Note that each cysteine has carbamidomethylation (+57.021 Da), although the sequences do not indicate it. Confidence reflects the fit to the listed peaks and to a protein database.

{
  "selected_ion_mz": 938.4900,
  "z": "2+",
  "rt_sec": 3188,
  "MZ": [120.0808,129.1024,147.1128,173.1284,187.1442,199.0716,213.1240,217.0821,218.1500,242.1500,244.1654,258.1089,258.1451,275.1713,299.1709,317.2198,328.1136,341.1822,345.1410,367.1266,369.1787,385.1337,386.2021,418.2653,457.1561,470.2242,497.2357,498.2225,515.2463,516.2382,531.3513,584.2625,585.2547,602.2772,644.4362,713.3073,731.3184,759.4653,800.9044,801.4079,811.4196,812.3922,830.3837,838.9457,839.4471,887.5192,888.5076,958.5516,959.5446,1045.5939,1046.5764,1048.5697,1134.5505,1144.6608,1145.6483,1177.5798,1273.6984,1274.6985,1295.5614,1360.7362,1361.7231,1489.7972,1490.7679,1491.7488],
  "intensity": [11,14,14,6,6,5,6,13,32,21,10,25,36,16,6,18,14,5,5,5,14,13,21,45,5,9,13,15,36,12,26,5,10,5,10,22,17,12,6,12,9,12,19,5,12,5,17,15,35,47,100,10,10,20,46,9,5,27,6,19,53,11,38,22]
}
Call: SGLQESEVSAEN[Deamidated]ILTVAK [85%]
PTMs: deamidation on N12
Formula: C79H134N20O32
Calculated monoisotopic mass: 1874.9473 Da
Precursor error: +9.7 ppm
Matched intensity: 71%
Protein: WASH complex subunit 3 (WASHC3, Q9Y3C0)
Measured neutral mass: 1874.965 Da
Order taken from the database: S1-L3
Peak annotations: y1-H2O at 129.1024 | y1 at 147.1128 | int ES-H2O at 199.0716 | int ES at 217.0821 | y2 at 218.1500 | int LQ at 242.1500 | int QE at 258.1089 | b3 at 258.1451 | int GLQ at 299.1709 | y3 at 317.2198 | int QES at 345.1410 | b4-NH3 at 369.1787 | b4 at 386.2021 | y4 at 418.2653 | b5-H2O at 497.2357 | b5-NH3 at 498.2225 | b5 at 515.2463 | y5 at 531.3513 | b6-H2O at 584.2625 | b6-NH3 at 585.2547 | b6 at 602.2772 | y6 at 644.4362 | b7-H2O at 713.3073 | b7 at 731.3184 | y7 at 759.4653 | y15-H2O++ at 800.9044 | y15-NH3++ at 801.4079 | b8-H2O at 812.3922 | b8 at 830.3837 | y8 at 888.5076 | y9 at 959.5446 | y10 at 1046.5764 | y11 at 1145.6483 | y12 at 1274.6985 | y13 at 1361.7231 | y14 at 1490.7679

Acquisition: Derived from Homo sapiens. Fragmentation technique: HCD.